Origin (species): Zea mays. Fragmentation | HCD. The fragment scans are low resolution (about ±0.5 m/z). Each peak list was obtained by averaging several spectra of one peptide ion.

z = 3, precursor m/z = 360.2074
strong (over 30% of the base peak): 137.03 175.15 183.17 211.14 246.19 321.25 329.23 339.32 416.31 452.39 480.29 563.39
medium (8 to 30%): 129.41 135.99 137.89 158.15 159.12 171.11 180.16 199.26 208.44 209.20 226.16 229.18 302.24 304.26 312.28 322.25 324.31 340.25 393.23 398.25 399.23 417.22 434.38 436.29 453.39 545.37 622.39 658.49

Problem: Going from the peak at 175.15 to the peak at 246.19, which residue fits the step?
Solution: The gap amounts to 71.04; the matching residue is alanine (A) at residue mass 71.04.

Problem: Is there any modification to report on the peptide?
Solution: Yes, namely oxidation on M7.

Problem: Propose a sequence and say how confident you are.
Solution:
1) KPIIFSM[Oxidation]AR 99%

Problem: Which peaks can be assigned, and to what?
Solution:
452.39 → b4
339.32 → b3
321.25 → b3-H2O
175.15 → y1
480.29 → y4
246.19 → y2
226.16 → b2
158.15 → y1-NH3
393.23 → y3
209.20 → b2-NH3
229.18 → y2-NH3
453.39 → b4 13C
434.38 → b4-H2O

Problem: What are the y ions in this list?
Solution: y1, y2, y3 and y4.

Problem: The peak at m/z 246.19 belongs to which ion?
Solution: The ion at m/z 246.19 is y2, corresponding to the last 2 residues (AR), charge 1+.

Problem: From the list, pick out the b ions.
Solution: b2, b3 and b4.